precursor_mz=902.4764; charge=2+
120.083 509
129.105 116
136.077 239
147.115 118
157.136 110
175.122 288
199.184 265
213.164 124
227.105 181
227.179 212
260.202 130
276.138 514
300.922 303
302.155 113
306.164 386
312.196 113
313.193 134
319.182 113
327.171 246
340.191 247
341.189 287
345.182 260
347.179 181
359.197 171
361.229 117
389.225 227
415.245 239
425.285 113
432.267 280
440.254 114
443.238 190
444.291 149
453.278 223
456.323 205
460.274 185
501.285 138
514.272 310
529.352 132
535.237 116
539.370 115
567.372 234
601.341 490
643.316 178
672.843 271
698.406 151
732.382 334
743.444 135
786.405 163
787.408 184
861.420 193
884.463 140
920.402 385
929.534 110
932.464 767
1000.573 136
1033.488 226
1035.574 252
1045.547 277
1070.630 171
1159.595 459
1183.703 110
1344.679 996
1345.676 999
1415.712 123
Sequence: GAFLAPTLLGNVDNN(+0.98)MR
Posterior probability: 0.95
Modifications: deamidation on N15
Molecular formula: C78H126N22O25S
Explained intensity: 34%
Bonds covered: 8 of 16
Observed mass: 1802.938 Da
Fragment ions:
* 120.083 = immonium F
* 175.122 = y1
* 276.138 = b3
* 306.164 = y2
* 312.196 = int PTL
* 361.229 = a4
* 389.225 = b4
* 425.285 = int PTLL
* 535.237 = y4
* 672.843 = y12++
* 920.402 = y8
* 1033.488 = y9
* 1344.679 = y12
* 1345.676 = y12 M+1
* 1415.712 = y13

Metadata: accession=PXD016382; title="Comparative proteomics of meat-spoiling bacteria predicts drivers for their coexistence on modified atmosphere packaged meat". Sample conditions: material: bacterial cells; medium: meat simulation medium; time: exponential growth phase. Proteolysis: trypsin. Instrument: Q Exactive HF-X; fragmentation: HCD.